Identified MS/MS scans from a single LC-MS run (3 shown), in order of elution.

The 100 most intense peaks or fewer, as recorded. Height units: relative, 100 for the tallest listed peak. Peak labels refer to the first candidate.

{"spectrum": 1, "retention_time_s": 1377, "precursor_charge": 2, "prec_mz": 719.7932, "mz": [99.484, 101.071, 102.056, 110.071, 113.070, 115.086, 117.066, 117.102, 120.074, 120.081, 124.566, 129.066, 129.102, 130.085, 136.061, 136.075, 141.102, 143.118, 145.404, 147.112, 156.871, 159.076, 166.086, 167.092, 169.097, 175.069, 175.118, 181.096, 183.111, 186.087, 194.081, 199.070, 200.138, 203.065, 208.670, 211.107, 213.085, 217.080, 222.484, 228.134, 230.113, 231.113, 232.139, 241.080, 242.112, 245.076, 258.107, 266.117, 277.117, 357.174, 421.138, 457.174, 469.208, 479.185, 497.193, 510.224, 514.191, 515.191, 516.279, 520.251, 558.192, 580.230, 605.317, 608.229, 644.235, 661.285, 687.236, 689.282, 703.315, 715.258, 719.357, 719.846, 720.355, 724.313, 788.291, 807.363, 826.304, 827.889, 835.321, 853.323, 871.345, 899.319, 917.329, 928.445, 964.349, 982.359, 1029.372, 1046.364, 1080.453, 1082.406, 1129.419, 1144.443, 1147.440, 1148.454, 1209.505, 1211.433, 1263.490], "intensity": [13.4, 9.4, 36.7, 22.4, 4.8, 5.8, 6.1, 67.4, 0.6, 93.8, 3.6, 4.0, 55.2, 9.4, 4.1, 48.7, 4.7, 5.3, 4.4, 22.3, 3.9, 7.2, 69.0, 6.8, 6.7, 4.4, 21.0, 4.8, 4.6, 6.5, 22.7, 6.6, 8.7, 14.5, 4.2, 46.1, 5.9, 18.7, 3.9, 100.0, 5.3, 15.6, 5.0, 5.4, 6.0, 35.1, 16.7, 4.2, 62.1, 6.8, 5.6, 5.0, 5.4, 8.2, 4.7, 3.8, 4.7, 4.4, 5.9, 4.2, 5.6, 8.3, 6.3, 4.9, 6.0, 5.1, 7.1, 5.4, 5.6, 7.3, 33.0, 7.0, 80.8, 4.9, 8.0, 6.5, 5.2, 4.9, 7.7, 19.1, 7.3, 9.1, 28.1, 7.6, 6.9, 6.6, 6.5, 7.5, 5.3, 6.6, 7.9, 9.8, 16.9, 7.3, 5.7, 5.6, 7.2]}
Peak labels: y1 (166.09) | y4 (497.19) | y6 (715.26) | y9 (1082.41) | y10 (1211.43) | b2 (228.13) | b3 (357.17) | b6 (724.31) | b7 (871.35) | b10 (1144.44) | y2-18 (277.12) | y4-18 (479.19) | y10-64 (1147.44) | b2-17 (211.11) | b7-64 (807.36) | b10-64 (1080.45) | a2 (200.14) | internal M[Oxidation]ASD (421.14) | internal TEHM[Oxidation] (515.19) | immonium Q (101.07) | immonium E (102.06) | immonium H (110.07) | immonium F (120.08)
Best match: VQETEHM[Oxidation]ASDEF (confident, 99%)
Theoretical neutral mass: 1437.5718 Da

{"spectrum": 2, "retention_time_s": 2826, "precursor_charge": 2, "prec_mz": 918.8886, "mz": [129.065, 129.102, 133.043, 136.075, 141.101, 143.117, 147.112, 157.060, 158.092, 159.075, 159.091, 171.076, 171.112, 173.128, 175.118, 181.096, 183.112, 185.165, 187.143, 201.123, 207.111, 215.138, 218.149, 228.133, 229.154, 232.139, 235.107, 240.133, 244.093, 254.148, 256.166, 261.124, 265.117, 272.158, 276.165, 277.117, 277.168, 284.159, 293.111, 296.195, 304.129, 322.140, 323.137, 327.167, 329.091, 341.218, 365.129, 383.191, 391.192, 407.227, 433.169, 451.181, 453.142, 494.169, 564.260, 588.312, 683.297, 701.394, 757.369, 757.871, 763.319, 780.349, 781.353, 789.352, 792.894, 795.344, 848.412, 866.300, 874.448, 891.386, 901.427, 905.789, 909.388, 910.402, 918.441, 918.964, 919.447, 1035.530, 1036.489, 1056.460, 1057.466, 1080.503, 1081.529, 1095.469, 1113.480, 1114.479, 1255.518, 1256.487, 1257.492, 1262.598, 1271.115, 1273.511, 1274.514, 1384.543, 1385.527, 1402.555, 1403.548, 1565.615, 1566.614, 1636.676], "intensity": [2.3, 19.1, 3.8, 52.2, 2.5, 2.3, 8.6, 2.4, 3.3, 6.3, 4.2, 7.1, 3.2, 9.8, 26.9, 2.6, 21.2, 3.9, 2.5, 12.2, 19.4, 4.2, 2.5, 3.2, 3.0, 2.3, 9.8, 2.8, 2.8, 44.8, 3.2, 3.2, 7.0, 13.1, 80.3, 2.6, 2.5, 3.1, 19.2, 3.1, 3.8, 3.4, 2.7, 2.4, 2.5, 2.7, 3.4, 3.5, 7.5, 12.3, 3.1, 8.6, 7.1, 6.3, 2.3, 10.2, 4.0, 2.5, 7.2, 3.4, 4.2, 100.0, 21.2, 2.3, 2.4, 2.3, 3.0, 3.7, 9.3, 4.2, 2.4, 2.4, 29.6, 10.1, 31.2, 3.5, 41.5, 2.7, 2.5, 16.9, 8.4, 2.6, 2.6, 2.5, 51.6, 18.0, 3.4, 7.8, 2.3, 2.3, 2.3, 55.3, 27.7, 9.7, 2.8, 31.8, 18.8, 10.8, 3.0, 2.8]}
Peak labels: y1 (175.12) | y2 (276.17) | y3 (391.19) | y5 (683.30) | y6 (780.35) | y7 (909.39) | y8 (1056.46) | y9 (1113.48) | y10 (1273.51) | y11 (1402.56) | y12 (1565.62) | b2 (201.12) | b3 (272.16) | b5 (564.26) | y1-17 (158.09) | y7-18 (891.39) | y9-18 (1095.47) | y10-17 (1256.49) | y11-18 (1384.54) | y11-17 (1385.53) | b2-18 (183.11) | b3-18 (254.15) | a2 (173.13) | internal SA (159.08) | internal AY-28 (207.11) | internal AY (235.11) | internal PY (261.12) | internal YE-28 (265.12) | internal FE (277.12) | internal YE (293.11) | internal SAY-18 (304.13) | internal SAY (322.14) | internal C[Carbamidomethyl]GF (365.13) | internal SAYE (451.18) | internal YEC[Carbamidomethyl] (453.14) | internal EC[Carbamidomethyl]GF (494.17) | immonium C(cam) (133.04) | immonium Y (136.08) | y2 iso1 (277.17) | y6 iso1 (781.35) | y8 iso1 (1057.47) | y9 iso1 (1114.48) | y10-17 iso1 (1257.49) | y10 iso1 (1274.51) | y11 iso1 (1403.55) | y12 iso1 (1566.61)
Best match: LSAYEC[Carbamidomethyl]GFEPYEDTR (confident, 99%)
Theoretical neutral mass: 1835.7672 Da

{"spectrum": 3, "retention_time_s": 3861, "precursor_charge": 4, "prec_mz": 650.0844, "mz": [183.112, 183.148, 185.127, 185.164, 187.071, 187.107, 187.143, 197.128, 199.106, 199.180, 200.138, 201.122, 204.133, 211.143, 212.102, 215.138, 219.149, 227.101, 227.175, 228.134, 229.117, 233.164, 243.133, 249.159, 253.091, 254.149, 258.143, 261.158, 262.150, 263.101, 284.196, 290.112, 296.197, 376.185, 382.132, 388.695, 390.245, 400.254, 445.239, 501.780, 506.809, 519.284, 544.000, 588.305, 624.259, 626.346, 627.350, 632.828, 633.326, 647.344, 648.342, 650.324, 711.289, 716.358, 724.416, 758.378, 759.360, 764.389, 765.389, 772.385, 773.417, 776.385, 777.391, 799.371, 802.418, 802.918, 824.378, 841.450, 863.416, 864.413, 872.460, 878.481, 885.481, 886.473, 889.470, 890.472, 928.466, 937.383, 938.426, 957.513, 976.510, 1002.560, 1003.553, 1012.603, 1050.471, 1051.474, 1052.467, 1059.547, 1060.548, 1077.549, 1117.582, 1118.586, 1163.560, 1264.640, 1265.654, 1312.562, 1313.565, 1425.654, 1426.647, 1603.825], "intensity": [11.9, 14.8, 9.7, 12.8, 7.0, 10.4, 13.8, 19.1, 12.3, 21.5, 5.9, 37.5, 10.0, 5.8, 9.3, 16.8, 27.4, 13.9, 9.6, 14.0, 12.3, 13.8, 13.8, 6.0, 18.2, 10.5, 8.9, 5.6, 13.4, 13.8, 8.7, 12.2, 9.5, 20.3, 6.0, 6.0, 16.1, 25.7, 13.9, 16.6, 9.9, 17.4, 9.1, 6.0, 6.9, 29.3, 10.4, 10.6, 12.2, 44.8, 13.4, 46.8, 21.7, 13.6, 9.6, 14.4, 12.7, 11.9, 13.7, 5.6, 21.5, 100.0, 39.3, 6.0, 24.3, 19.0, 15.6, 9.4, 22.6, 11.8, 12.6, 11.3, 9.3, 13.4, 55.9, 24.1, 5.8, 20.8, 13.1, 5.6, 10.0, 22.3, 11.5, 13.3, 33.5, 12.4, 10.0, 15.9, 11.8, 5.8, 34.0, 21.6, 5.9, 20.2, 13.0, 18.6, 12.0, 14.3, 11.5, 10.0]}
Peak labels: y2 (262.15) | y3 (390.25) | y4 (519.28) | y5 (647.34) | y6 (776.39) | y6^2 (388.70) | y7 (889.47) | y7^2 (445.24) | y8 (1002.56) | y8^2 (501.78) | y9 (1117.58) | y10 (1264.64) | y10^2 (632.83) | y13 (1603.83) | y13^2 (802.42) | y15^2 (928.47) | b3 (284.20) | y6-18 (758.38) | y6-17 (759.36) | internal LFD (376.19) | internal EHD (382.13) | y10^2 iso1 (633.33) | y5 iso1 (648.34) | y6 iso1 (777.39) | y13^2 iso1 (802.92) | y7 iso1 (890.47) | y9 iso1 (1118.59) | y10 iso1 (1265.65)
Best match: GLLSLEEHDPELFDLIEQEKSR (confident, 99%)
Theoretical neutral mass: 2596.3021 Da

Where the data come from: Taxon: Phaeodactylum tricornutum. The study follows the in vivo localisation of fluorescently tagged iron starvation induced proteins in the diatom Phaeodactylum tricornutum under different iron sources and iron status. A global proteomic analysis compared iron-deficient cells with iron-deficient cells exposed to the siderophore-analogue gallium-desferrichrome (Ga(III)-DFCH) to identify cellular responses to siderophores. Cells grown in Mf medium, then 3 days iron-deficient ± 1 µM Ga(III)-DFCH; sonication with digitonin, acetone precipitation, trypsin digestion, ZipTip desalting; nanoLC C18 50 cm, 2 h gradient, Q Exactive Plus, HCD Top20 DDA. The sample: material: cells. Enzymatic digestion was performed using trypsin. For these measurements the instrument was Q Exactive Plus.